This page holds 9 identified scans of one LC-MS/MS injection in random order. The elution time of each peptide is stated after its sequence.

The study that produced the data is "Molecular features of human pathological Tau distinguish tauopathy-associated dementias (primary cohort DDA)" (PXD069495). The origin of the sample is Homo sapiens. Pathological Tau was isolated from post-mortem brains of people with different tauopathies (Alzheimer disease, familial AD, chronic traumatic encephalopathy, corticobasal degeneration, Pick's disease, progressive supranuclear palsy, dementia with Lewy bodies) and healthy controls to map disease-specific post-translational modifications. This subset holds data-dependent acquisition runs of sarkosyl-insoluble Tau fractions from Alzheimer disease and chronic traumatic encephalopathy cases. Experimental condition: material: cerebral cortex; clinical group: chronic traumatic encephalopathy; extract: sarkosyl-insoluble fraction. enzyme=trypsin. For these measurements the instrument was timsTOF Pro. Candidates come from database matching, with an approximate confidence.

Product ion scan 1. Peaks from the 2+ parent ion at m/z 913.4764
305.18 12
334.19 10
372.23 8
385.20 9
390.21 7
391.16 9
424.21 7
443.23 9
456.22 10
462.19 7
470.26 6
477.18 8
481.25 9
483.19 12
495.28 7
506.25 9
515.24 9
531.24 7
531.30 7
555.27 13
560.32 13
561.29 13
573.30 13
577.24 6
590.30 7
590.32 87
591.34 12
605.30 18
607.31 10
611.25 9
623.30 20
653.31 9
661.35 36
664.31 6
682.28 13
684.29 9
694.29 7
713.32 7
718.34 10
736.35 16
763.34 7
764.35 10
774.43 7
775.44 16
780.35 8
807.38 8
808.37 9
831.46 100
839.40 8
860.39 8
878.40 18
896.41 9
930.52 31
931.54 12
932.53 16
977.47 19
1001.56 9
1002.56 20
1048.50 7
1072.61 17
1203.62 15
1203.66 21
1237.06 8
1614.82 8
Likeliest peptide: TIGSTYMAAVGLAPTSGTK [99%]
Assignments: {"y3": 305.18, "y6": 590.32, "b6-H2O": 605.30, "b6": 623.30, "y7": 661.35, "b7-H2O": 736.35, "y8": 774.43, "b8-H2O": 807.38, "y9": 831.46, "b9-H2O": 878.40, "b9": 896.41, "y10": 930.52, "b10-H2O": 977.47, "y11": 1001.56, "y12": 1072.61, "y13": 1203.62}
Retention time: 67.5 min

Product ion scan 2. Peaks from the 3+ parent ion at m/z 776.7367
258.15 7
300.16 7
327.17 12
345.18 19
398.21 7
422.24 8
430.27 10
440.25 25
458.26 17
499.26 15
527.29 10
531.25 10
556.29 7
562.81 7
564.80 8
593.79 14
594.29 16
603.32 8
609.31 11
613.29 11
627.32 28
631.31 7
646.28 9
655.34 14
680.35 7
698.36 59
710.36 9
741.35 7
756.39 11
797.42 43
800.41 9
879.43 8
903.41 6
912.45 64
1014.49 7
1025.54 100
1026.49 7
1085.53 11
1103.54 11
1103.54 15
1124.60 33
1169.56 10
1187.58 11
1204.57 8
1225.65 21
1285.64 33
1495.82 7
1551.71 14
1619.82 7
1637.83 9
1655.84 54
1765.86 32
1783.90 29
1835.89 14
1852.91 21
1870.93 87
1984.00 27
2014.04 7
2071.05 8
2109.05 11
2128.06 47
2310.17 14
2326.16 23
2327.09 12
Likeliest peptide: SLGSLSQGSTNATVLDVAQTGGHK [99%]
Assignments: {"b3": 258.15, "b4-H2O": 327.17, "b4": 345.18, "y4": 398.21, "b5-H2O": 440.25, "b5": 458.26, "y5": 499.26, "b6-H2O": 527.29, "y11^2+": 562.81, "y6-H2O": 609.31, "y6": 627.32, "b7-H2O": 655.34, "y7-H2O": 680.35, "y7": 698.36, "y15^2+": 756.39, "y8": 797.42, "y9": 912.45, "b11-H2O": 1014.49, "y10": 1025.54, "b12-H2O": 1085.53, "b12": 1103.54, "y11": 1124.60, "b13": 1204.57, "y12": 1225.65, "b14-H2O": 1285.64, "y17-H2O": 1637.83, "y17": 1655.84, "y18-H2O": 1765.86, "y18": 1783.90, "y19-H2O": 1852.91, "y19": 1870.93, "y20": 1984.00, "y21": 2071.05, "y22": 2128.06}
Retention time: 54.9 min

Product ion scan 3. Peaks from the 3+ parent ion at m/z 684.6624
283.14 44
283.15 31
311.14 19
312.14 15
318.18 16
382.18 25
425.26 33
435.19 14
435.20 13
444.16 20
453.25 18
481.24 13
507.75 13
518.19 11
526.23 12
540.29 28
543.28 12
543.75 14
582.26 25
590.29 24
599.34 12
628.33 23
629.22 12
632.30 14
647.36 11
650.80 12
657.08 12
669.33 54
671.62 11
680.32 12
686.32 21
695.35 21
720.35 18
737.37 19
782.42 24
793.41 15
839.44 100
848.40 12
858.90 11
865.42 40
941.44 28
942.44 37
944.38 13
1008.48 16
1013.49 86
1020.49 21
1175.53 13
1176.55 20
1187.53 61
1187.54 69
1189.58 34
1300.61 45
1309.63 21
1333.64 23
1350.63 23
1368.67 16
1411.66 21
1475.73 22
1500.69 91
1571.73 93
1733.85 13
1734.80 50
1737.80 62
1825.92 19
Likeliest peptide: AVFYAAEIC(pam)C(pam)GLEDLHR [99%]
Assignments: {"b3": 318.18, "internal FYA": 382.18, "y3": 425.26, "internal YAAE": 435.19, "a4": 453.25, "b4": 481.24, "y4": 540.29, "y10^2+": 650.80, "y5": 669.33, "y6": 782.42, "y7": 839.44, "y14-H2O^2+": 858.90, "y15^2+": 941.44, "y8": 1013.49, "y9": 1187.53, "y10": 1300.61, "y11-H2O": 1411.66, "y12": 1500.69, "y13": 1571.73, "y14": 1734.80}
Retention time: 78.1 min

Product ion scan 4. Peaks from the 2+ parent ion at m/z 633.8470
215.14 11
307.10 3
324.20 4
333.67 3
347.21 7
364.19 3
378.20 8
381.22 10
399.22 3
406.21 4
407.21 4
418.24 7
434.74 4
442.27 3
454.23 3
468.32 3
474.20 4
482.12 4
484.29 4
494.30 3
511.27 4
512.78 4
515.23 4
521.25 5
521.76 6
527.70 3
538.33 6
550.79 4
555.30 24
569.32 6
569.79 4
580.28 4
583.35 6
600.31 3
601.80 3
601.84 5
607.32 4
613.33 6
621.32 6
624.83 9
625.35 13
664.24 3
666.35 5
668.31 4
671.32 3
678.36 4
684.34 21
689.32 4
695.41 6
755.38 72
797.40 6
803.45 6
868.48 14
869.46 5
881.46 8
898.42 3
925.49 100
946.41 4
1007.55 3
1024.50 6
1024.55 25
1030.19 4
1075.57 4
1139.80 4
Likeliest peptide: ELVGLAEHAATR [99%]
Assignments: {"a2": 215.14, "b3-H2O": 324.20, "y6-H2O^2+": 333.67, "y3": 347.21, "y7^2+": 378.20, "b4-H2O": 381.22, "b4": 399.22, "y4": 418.24, "y8^2+": 434.74, "y9-H2O^2+": 454.23, "b5-H2O": 494.30, "y10^2+": 512.78, "y5": 555.30, "y11^2+": 569.32, "b6": 583.35, "precursor-H2O^2+": 624.83, "y6": 684.34, "y7": 755.38, "y8": 868.48, "y9": 925.49, "y10": 1024.55}
Retention time: 34.8 min

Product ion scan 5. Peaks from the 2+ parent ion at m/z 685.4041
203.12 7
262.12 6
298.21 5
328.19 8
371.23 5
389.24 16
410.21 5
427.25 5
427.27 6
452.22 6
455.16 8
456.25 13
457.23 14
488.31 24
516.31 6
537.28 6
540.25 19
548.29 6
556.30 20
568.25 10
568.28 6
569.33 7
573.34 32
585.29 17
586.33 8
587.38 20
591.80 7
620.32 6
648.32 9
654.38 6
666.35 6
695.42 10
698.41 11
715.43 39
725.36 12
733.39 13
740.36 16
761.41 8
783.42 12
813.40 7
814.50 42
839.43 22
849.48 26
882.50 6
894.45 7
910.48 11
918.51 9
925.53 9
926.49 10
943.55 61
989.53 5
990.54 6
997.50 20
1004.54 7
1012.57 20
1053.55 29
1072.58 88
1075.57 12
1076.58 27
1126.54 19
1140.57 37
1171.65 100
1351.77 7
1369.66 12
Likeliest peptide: VVVEEVQVVELK [99%]
Assignments: {"b3": 298.21, "internal VVE": 328.19, "y3-H2O": 371.23, "y3": 389.24, "b4": 427.25, "internal EVQV": 456.25, "internal VVEE": 457.23, "y4": 488.31, "b5": 556.30, "y10^2+": 586.33, "y5": 587.38, "y6-NH3": 698.41, "y6": 715.43, "b7": 783.42, "y7": 814.50, "b8": 882.50, "y8-H2O": 925.53, "y8": 943.55, "y9": 1072.58, "y10": 1171.65}
Retention time: 62.7 min

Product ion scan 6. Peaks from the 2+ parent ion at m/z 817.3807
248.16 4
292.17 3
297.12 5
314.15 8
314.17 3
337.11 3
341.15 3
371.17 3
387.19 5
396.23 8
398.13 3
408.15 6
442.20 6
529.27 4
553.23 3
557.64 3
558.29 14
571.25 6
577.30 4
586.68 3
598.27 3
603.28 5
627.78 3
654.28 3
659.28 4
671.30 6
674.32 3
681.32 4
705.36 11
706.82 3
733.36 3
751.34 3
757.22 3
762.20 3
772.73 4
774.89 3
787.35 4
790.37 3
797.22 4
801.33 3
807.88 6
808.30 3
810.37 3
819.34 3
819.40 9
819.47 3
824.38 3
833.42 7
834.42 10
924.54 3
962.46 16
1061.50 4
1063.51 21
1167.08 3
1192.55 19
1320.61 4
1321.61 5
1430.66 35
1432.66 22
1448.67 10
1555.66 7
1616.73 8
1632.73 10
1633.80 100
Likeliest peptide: ANQQETEQFYFTK [99%]
Assignments: {"y2": 248.16, "b3-NH3": 297.12, "b3": 314.15, "internal NQQ": 371.17, "b4": 442.20, "b5-H2O": 553.23, "y4": 558.29, "b5": 571.25, "b6-H2O": 654.28, "y5": 705.36, "b7": 801.33, "y6": 833.42, "y7": 962.46, "y8": 1063.51, "y9": 1192.55, "y10": 1320.61, "y10 isotope": 1321.61, "y11-H2O": 1430.66, "y11": 1448.67}
Retention time: 44.6 min

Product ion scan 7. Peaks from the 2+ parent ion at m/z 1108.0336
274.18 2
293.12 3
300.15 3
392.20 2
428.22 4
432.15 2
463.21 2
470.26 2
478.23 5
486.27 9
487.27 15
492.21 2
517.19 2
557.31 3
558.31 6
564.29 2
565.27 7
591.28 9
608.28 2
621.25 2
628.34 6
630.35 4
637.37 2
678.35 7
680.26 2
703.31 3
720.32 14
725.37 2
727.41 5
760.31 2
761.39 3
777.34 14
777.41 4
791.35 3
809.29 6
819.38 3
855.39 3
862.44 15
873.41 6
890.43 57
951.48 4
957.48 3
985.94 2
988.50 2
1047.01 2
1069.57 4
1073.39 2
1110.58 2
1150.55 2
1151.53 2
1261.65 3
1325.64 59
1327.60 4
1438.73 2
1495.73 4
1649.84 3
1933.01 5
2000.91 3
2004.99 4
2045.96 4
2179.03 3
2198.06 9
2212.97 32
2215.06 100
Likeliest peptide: VAEQYEGIPYNSSVLSSPM(ox)K [99%]
Assignments: {"b3": 300.15, "b4": 428.22, "y4": 478.23, "internal AEQY": 492.21, "y5": 565.27, "b5": 591.28, "y6": 678.35, "b6": 720.32, "b7-NH3": 760.31, "b7": 777.34, "y7": 777.41, "b8-NH3": 873.41, "b8": 890.43, "y9": 951.48, "b10": 1150.55, "y12": 1325.64, "y13": 1438.73, "y14": 1495.73, "precursor": 2215.06}
Retention time: 61.5 min

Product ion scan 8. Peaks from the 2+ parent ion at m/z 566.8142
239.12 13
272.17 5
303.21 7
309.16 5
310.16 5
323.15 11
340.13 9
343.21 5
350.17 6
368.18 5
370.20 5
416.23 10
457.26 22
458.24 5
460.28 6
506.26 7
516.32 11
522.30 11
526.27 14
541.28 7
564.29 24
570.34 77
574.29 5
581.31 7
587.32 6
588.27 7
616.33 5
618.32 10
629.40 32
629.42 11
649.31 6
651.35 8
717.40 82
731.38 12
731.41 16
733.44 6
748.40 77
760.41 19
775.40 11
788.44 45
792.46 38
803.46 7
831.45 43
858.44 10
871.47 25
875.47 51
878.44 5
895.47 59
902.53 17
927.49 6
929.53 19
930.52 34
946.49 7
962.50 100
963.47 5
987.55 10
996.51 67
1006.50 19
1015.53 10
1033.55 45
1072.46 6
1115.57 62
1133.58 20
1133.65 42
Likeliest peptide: VASSAFLNAPR [99%]
Assignments: {"y2": 272.17, "y3": 343.21, "y4": 457.26, "y5": 570.34, "y6": 717.40, "y7": 788.44, "y8-NH3": 858.44, "y8": 875.47, "y9": 962.50, "y10-H2O": 1015.53, "y10": 1033.55}
Retention time: 39.1 min

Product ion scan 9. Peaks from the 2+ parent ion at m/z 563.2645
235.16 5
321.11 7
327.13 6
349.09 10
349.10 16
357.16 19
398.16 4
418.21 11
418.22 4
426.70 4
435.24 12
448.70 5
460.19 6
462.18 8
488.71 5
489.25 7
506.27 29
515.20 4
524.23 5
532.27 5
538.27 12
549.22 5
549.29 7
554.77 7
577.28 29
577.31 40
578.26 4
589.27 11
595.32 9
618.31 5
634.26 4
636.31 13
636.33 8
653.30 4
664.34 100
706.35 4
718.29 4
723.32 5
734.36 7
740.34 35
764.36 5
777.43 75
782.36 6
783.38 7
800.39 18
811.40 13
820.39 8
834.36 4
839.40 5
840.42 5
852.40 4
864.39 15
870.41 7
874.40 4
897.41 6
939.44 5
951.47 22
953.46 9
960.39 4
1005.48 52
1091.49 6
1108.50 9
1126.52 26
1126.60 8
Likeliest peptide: C(pam)C(pam)ISAAPYR [99%]
Assignments: {"a2": 321.11, "b2": 349.10, "y3-NH3": 418.21, "y3": 435.24, "b3": 462.18, "y4-NH3": 489.25, "y4": 506.27, "b4": 549.22, "y5": 577.31, "y6": 664.34, "y7": 777.43, "y8": 951.47}
Retention time: 28.1 min